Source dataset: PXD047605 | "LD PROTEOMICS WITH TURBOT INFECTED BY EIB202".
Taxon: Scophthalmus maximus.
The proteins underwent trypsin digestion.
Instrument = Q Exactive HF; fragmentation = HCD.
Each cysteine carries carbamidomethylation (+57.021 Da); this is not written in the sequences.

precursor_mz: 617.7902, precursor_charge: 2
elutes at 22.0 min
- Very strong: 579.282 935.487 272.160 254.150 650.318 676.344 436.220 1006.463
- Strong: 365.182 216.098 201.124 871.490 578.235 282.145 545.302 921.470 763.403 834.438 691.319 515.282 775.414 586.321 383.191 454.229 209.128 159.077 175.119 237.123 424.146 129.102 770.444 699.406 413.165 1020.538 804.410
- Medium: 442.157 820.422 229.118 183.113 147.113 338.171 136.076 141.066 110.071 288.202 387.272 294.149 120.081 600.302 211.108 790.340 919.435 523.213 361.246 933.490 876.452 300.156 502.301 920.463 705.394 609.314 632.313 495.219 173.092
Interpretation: EVSDLINECR
Probability correct: 99%
Monoisotopic mass: 1233.5660 Da | Matched intensity: 16% | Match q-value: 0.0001
Annotation: 175.119 [y1], 201.124 [a2], 211.108 [b2-H2O], 229.118 [b2], 413.165 [b4-H2O], 495.219 [y8-NH3^2], 578.235 [y4], 691.319 [y5], 804.410 [y6], 919.435 [y7], 1006.463 [y8]